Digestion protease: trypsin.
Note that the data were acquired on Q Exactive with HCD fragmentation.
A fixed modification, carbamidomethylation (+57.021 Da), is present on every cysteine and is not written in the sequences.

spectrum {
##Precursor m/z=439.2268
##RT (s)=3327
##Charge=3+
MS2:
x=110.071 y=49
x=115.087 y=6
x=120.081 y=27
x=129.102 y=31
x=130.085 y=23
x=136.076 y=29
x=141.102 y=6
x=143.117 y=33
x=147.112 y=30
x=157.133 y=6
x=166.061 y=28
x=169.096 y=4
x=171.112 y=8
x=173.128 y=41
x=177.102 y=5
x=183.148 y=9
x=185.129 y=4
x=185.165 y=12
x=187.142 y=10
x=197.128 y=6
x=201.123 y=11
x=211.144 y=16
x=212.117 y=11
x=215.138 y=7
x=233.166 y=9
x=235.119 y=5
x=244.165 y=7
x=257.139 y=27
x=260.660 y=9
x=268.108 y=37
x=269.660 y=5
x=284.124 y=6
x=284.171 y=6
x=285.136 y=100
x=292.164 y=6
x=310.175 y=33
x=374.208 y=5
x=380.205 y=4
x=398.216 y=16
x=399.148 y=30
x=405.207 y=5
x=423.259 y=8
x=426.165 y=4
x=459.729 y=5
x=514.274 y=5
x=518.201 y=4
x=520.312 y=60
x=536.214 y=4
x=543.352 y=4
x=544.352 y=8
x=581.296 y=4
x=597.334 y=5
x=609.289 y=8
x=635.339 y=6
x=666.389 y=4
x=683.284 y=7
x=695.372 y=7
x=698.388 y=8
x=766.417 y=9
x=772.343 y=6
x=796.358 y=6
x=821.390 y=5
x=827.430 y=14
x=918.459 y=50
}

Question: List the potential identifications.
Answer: IFHPADDPLYK (99%)

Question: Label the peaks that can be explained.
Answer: 110.071: H immonium, 120.081: F immonium, 129.102: y1-H2O, 130.085: y1-NH3, 136.076: Y immonium, 147.112: y1, 233.166: a2, 260.660: y4++, 284.124: internal PAD, 292.164: y2-H2O, 310.175: y2, 374.208: internal PLY, 380.205: b3-H2O, 398.216: b3, 399.148: internal PADD, 423.259: y3, 459.729: y8++, 520.312: y4, 609.289: internal PADDPL, 635.339: y5, 796.358: b7, 821.390: y7, 918.459: y8

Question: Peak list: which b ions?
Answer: b3 and b7.

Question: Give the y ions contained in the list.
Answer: y1, y2, y3, y4, y5, y7 and y8.

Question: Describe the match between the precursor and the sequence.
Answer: Error in ppm: -1.7 (calculated m/z 439.2276).

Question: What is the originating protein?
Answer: DNA topoisomerase 2 (TOP2, P06786), residues 794 to 804.